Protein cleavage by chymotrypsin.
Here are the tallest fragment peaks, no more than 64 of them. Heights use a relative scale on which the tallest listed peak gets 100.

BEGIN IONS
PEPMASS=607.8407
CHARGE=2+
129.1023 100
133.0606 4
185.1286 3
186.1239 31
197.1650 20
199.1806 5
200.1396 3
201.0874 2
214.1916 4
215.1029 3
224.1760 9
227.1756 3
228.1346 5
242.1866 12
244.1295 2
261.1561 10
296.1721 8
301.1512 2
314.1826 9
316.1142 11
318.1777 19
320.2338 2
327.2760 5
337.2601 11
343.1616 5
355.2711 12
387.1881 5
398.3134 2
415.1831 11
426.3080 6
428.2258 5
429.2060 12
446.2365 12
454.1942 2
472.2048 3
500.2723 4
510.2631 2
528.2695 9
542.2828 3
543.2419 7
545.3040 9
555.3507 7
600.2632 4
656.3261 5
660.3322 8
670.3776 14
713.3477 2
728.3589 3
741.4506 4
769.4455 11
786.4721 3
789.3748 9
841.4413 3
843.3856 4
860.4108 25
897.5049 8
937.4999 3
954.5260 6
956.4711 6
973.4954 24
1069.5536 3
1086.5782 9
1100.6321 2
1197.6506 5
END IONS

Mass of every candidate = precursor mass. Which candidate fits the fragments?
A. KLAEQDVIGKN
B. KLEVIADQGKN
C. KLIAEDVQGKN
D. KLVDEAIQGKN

C: KLIAEDVQGKN. Matched b and y fragment ions: 8 for A, 10 for B, 18 for C and 10 for D.

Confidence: 99%
Ions assigned: 133.0606: y1; 185.1286: int(IA); 186.1239: int(GK); 199.1806: int(LI-CO); 200.1396: int(VQ-CO); 201.0874: int(AE); 214.1916: a2; 215.1029: int(DV); 224.1760: b2-H2O; 227.1756: int(LI); 228.1346: int(VQ); 242.1866: b2; 244.1295: y2-NH3; 261.1561: y2; 301.1512: y3-NH3; 314.1826: int(QGK); 316.1142: int(AED); 318.1777: y3; 327.2760: a3; 337.2601: b3-H2O; 343.1616: int(DVQ); 355.2711: b3; 398.3134: a4; 415.1831: int(AEDV); 426.3080: b4; 428.2258: y4-H2O; 429.2060: y4-NH3; 446.2365: y4; 472.2048: int(EDVQ); 545.3040: y5; 555.3507: b5; 660.3322: y6; 670.3776: b6; 741.4506: a7; 769.4455: b7; 789.3748: y7; 843.3856: y8-NH3; 860.4108: y8; 897.5049: b8; 937.4999: b9-NH3; 954.5260: b9; 956.4711: y9-NH3; 973.4954: y9; 1069.5536: y10-NH3; 1086.5782: y10